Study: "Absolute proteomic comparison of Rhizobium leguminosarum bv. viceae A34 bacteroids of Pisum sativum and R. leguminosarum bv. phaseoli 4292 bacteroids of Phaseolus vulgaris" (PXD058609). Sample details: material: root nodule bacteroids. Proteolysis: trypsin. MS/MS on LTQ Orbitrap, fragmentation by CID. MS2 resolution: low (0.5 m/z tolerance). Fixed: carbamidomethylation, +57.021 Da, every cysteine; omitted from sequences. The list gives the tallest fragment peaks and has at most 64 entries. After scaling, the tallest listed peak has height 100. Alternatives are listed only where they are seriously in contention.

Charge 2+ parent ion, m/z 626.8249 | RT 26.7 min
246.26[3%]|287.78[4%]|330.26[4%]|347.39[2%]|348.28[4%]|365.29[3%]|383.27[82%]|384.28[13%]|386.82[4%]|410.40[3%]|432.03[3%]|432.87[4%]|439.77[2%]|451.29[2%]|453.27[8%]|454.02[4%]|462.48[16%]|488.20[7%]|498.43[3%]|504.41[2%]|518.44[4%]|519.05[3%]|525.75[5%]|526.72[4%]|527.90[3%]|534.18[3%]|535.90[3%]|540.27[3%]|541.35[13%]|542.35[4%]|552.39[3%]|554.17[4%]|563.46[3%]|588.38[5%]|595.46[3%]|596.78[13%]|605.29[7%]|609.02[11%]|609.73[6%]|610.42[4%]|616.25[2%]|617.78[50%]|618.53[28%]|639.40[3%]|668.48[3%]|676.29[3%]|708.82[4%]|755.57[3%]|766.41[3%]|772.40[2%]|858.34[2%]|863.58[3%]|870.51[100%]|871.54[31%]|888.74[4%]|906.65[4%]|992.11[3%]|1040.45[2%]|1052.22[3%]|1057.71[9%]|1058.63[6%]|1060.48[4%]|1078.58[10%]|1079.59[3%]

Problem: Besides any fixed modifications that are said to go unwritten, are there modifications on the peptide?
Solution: Nope.

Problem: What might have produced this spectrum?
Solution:
1) SLEPTRADHAR	99%

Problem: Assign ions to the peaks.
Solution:
870.51 → b8
383.27 → y3
617.78 → precursor-H2O 2+
871.54 → b8 isotope
462.48 → y8 2+
384.28 → y3 isotope
1078.58 → b10
1060.48 → b10-H2O
330.26 → b3
498.43 → y4
552.39 → y5-NH3
246.26 → y2
1079.59 → b10 isotope
365.29 → y3-H2O
755.57 → b7

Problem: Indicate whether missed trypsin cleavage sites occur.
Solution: The enzyme failed to cut after R6, giving a count of 1.

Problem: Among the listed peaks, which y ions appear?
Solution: y2, y3, y4 and y8.

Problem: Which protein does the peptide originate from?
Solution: Aminopeptidase N (pepN, A0A179BZZ6, Rhizobium leguminosarum), residues 846 to 856 (other genes whose proteins hold it: 3).